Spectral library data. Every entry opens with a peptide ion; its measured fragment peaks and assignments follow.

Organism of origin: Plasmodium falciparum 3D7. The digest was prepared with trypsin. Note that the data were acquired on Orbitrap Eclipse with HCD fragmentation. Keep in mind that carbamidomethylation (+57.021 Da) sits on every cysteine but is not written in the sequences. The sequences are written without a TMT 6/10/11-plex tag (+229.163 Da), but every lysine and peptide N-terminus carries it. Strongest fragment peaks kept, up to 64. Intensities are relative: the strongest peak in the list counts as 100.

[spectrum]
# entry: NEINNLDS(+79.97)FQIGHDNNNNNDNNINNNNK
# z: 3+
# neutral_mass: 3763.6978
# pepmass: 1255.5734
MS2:
110.071:31.1% <H immonium>
120.081:5.2% <F immonium>
167.093:7.1% <int(GH-CO)>
173.149:4.4%
175.156:2.9%
176.159:5.5%
178.061:5.1%
181.583:9.2%
184.071:2.6%
186.153:4.1%
188.159:9.2%
195.087:11.7% <int(GH)>
212.066:7.0%
228.134:2.6% <int(IN)>
229.093:8.9% <int(NN)>
229.167:2.4%
230.077:4.0% <int(DN)>
230.170:100.0% <tag ion>
247.196:3.1%
248.180:2.5%
253.093:8.0% <int(HD)>
304.129:8.5%
309.082:2.6%
310.114:8.1% <int(GHD)>
313.243:4.8%
316.218:8.9% <a1>
326.109:3.0%
344.213:29.7% <b1>
345.197:4.7%
367.136:2.3% <int(HDN)>
376.275:20.7% <y1>
423.199:3.6% <int(IGHD)>
445.260:24.2% <a2>
460.182:2.9%
473.255:55.9% <b2>
473.292:3.7% <y2-NH3>
490.318:12.7% <y2>
534.230:2.4%
558.344:6.8% <a3>
586.339:23.0% <b3>
603.365:2.8%
604.361:10.1% <y3>
616.320:3.0%
672.388:2.9% <a4>
700.382:19.9% <b4>
717.408:2.6%
718.404:9.0% <y4>
786.430:6.6% <a5>
797.400:4.2% <b5-NH3>
798.401:4.7%
814.425:29.5% <b5>
832.446:12.2% <y5>
899.513:4.3% <a6>
927.509:11.0% <b6>
945.529:4.4% <y6>
1025.515:4.0% <b7-NH3>
1042.536:11.1% <b7>
1111.555:4.8% <b8-H3PO4>
1112.558:5.0% <b8-H3PO4 isotope>
1230.628:3.0%
1258.623:4.0% <b9-H3PO4>
1369.653:2.9%
1386.679:3.9% <b10-H3PO4>
1387.681:5.8% <b10-H3PO4 isotope>
Posterior probability: 0.99

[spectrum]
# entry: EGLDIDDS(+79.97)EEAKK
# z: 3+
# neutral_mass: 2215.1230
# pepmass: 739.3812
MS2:
110.071:4.9%
155.126:3.6%
156.123:3.6%
173.149:9.8%
176.159:7.0%
181.580:9.3%
186.153:7.9%
188.159:6.7%
230.170:100.0% <tag ion>
248.181:3.5%
286.140:4.3% <int(GLD)>
331.218:16.5% <a1>
359.213:25.7% <b1>
367.270:5.6% <y2++>
369.245:3.5%
376.276:30.5% <y1>
402.789:15.4% <y3++>
416.234:17.3% <b2>
447.313:4.7%
467.310:13.3% <y4++>
501.323:11.1% <a3>
522.827:3.5% <y5-H2O++>
529.318:12.7% <b3>
531.832:11.0% <y5++>
566.342:15.8% <y6-H3PO4++>
575.348:6.8%
623.856:24.6% <y7-H3PO4++>
644.345:66.7% <b4>
647.445:4.0%
650.453:4.1%
681.369:5.6% <y8-H3PO4++>
700.719:10.8%
706.723:75.4% <precursor-H3PO4+++>
712.726:24.9%
733.534:4.9% <y2>
757.429:8.4% <b5>
795.425:5.0% <y10-H3PO4++>
804.570:4.2% <y3>
871.947:3.9% <b12-H3PO4++>
872.455:29.4% <b6>
880.477:8.2% <y12-H3PO4++>
880.958:7.1%
933.612:3.7% <y4>
944.997:6.7%
972.009:6.4%
980.517:12.5%
981.017:24.3%
982.521:34.3%
987.482:20.5% <b7>
989.522:4.3%
990.023:8.2%
1056.505:5.4% <b8-H3PO4>
1088.579:3.6%
1089.577:5.9%
1091.587:6.3%
1185.547:3.8% <b9-H3PO4>
1246.704:3.4% <y7-H3PO4>
1314.589:5.4% <b10-H3PO4>
1317.687:4.0%
1319.698:3.8%
1361.729:7.1% <y8-H3PO4>
1801.894:3.4%
1807.915:4.5%
1809.910:5.9%
Posterior probability: 0.99

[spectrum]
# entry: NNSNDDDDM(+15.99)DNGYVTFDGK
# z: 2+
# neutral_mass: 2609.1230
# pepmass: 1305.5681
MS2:
136.076:6.9% <Y immonium>
138.055:2.0%
173.150:6.5%
175.156:4.2%
176.160:4.9%
181.578:2.8%
181.585:2.5%
186.153:7.8%
188.160:10.6%
221.128:1.8%
229.167:2.6%
230.077:2.9% <int(ND)>
230.170:100.0% <tag ion>
247.197:6.1%
248.181:2.0%
273.212:3.3%
299.192:2.2%
301.244:3.0%
316.218:13.9% <a1>
335.135:2.4% <int(NGY)>
344.213:31.7% <b1>
361.240:4.0%
376.276:12.5% <y1>
387.255:1.8%
413.235:3.3%
430.261:13.5% <a2>
432.294:2.1%
433.297:81.3% <y2>
458.256:18.4% <b2>
459.239:2.1%
500.267:1.8%
517.293:10.3% <a3>
545.289:11.0% <b3>
548.324:13.0% <y3>
562.315:2.9%
614.310:2.3%
631.336:4.3% <a4>
641.322:2.3% <b4-H2O>
659.331:8.1% <b4>
660.320:1.8%
695.393:13.4% <y4>
702.374:2.2%
757.332:4.9% <b5-NH3>
774.358:16.5% <b5>
796.440:12.2% <y5>
817.400:1.9%
861.390:1.9% <a6>
872.359:4.2% <b6-NH3>
889.385:12.9% <b6>
895.509:4.3% <y6>
932.427:1.8%
976.418:2.5% <a7>
987.386:4.8% <b7-NH3>
1004.411:10.5% <b7>
1047.454:1.8%
1073.433:2.0%
1091.445:2.6% <a8>
1102.417:5.2% <b8-NH3>
1115.592:2.4% <y8>
1119.438:10.6% <b8>
1169.603:5.4%
1230.639:1.9%
1317.504:2.7% <b10-CH4SO>
1318.503:2.9% <b10-CH4SO isotope>
Posterior probability: 0.99